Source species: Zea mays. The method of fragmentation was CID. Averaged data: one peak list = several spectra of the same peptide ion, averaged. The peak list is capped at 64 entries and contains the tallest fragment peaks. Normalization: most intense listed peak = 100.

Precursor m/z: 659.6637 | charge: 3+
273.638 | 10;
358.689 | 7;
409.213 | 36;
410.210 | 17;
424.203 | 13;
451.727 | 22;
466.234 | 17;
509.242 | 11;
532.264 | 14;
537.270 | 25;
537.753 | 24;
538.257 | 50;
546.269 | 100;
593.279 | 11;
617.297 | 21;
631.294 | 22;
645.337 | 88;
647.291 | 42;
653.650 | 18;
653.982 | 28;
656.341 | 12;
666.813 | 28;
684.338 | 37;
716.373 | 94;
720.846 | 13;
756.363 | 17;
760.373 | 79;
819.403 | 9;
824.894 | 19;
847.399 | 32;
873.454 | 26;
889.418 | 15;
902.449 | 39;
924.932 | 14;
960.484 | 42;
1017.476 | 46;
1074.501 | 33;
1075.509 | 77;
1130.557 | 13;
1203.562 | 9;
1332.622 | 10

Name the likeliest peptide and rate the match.
KAEHAFYLDWAVHSFR
ID confidence: 0.99
Other candidates: none

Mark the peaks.
- 273.638: y4 2+
- 358.689: y6 2+
- 409.213: y3
- 410.210: y3 M+1
- 424.203: b7 2+
- 451.727: y7 2+
- 466.234: b4
- 509.242: y8 2+
- 537.270: b5
- 538.257: b9 2+
- 546.269: y4
- 593.279: y14 3+
- 631.294: b10 2+
- 645.337: y5
- 653.650: prec-H2O 3+
- 653.982: prec-NH3 3+
- 656.341: a6
- 666.813: b11 2+
- 684.338: b6
- 716.373: y6
- 720.846: y11 2+
- 756.363: y12 2+
- 819.403: a7
- 824.894: y13 2+
- 847.399: b7
- 889.418: y14 2+
- 902.449: y7
- 924.932: y15 2+
- 960.484: b8
- 1017.476: y8
- 1075.509: b9
- 1130.557: y9
- 1332.622: b11